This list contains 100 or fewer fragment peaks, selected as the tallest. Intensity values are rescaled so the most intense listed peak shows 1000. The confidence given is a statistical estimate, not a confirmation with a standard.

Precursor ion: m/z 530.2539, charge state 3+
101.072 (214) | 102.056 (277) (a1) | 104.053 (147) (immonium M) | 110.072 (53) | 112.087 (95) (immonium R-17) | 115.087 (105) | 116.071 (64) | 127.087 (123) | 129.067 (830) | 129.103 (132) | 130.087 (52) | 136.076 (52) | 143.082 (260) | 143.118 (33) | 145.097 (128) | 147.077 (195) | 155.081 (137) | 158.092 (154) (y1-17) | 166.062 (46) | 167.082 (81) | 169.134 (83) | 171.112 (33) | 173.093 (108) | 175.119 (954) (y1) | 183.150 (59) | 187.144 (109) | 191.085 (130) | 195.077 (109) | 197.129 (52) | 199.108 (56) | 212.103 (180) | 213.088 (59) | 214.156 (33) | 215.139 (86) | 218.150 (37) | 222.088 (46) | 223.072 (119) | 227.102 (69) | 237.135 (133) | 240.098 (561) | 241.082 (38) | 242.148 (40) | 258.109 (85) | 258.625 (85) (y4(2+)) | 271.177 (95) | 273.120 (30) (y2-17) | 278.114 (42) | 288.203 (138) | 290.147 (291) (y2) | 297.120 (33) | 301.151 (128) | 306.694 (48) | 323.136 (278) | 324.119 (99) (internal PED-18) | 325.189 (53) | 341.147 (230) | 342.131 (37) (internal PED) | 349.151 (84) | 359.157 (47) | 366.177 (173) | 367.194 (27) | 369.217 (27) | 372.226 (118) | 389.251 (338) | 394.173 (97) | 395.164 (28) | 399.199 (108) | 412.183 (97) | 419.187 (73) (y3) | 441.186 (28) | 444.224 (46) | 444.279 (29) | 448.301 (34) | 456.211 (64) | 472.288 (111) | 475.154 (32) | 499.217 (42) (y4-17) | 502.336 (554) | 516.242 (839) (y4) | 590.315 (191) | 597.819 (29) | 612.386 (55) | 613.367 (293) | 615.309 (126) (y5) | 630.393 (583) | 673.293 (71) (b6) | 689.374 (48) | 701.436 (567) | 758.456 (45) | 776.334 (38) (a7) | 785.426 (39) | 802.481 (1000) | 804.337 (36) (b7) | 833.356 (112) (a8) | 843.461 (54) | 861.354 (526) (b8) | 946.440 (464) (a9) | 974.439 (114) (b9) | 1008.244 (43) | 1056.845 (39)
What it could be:
1) ERNESGMGLVPEDR (secure)
Modified residues: none | Formula: C63H105N21O25S | Monoisotopic mass: 1587.7311 Da | Error: +5.5 ppm | Cleavages seen: 8 of 13 | Protein: ABC transporter domain-containing protein (HMPREF9195_00119, A0AA87NUA9) | Protein positions: 320-333 | Precursor neutral mass: 1587.740 Da
Another precursor seems to contribute: EQTAQLTLR [z=2] - b2 258.109, y2 288.203, b3 359.157, y3 389.251, y4 502.336, y5 630.393, y6 701.436, y7 802.481

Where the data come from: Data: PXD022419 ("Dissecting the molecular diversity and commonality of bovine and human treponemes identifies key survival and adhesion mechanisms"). Recorded for this sample: material: cell pellet. Digestion enzyme: trypsin. Instrument used: Q Exactive.